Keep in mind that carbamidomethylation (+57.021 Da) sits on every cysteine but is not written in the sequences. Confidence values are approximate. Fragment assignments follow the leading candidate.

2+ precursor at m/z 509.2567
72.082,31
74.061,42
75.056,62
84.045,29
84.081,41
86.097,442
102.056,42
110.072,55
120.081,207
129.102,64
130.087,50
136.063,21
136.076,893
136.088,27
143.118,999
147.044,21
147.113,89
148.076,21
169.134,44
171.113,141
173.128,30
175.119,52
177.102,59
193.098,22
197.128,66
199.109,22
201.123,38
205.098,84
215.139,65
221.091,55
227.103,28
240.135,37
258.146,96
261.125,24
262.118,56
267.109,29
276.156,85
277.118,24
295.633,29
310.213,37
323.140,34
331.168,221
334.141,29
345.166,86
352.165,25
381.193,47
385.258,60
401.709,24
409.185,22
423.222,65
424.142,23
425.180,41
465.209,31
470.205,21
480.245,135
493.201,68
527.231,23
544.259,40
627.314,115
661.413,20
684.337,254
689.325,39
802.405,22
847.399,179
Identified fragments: y1 +K 147.113, y2 +E 276.156, y3 +F 423.222, y4 +G 480.245, y5 +F 627.314, y6 +G 684.337, y7 +Y 847.399, b2 +GI 171.113, y1-H2O 129.102, y1-NH3 130.087, y2-H2O 258.146, a2 143.118, GF-CO internal 177.102, YG-CO internal 193.098, GF internal 205.098, YG internal 221.091, GFG internal 262.118, FE internal 277.118, GFE internal 334.141, FGF internal 352.165, GFGF internal 409.185, YGFG internal 425.180, imm E-H2O 84.045, imm K-NH3 84.081, imm L/I 86.097, imm E 102.056, imm F 120.081, imm Y 136.076
Best match: GIYGFGFEK, 99%
Mods: none
Chemical formula: C50H68N10O13
Theoretical neutral mass: 1016.4967 Da
Mass error: +2.1 ppm
Intensity explained: 74%
Bonds covered: 7 of 8
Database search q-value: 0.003
Precursor neutral mass: 1016.499 Da
Order taken from the database: G1-I2

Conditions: Organisms in this study: Caenorhabditis elegans and Homo sapiens. The proteins underwent trypsin digestion. The instrument in this experiment was Q Exactive HF; ions were fragmented by HCD.